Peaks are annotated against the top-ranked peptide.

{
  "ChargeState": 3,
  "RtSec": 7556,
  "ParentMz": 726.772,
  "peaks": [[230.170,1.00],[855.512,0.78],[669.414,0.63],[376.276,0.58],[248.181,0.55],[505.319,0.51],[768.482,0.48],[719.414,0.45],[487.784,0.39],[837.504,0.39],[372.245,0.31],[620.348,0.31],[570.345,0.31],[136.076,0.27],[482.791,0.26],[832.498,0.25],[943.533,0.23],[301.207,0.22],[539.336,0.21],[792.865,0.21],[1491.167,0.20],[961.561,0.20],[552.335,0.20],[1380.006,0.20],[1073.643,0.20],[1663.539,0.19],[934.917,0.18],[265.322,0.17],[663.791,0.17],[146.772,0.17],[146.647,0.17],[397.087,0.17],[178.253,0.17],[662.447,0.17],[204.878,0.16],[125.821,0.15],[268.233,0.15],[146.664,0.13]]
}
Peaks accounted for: 376.276 (y1); 505.319 (y2); 620.348 (y3); 719.414 (y4); 832.498 (y5); 1073.643 (y7); 301.207 (b1); 372.245 (b2); 570.345 (b4); 669.414 (b5); 768.482 (b6); 855.512 (b7); 943.533 (y6-NH3); 552.335 (b4-H2O); 487.784 (b8-H2O^2); 230.170 (tag ion)
Ranking:
#1 [+229.1629]-AAPTVVSHLLQLVDEK[+229.1629] - near certain, 99%
PTMs: a TMT 6/10/11-plex tag on the N-terminus and a TMT 6/10/11-plex tag on K16
Calculated monoisotopic mass: 2177.2825 Da
Intensity explained: 60%
Observed mass: 2177.294 Da

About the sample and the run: The sample originates from Mus musculus. Mouse model of Parkinson disease expressing A53T alpha-synuclein was compared with the same model carrying a mild mitochondrial protein import clogger (Ant1 mutant). Detergent-insoluble fractions of spinal cord were analysed by TMT proteomics to find co-aggregating mitochondrial proteins. The sample: material: spinal cord, Triton X-100 insoluble fraction; extract: 0.5% Triton X-100 insoluble fraction. The peptides result from digestion with trypsin. Spectra from Orbitrap Fusion Lumos.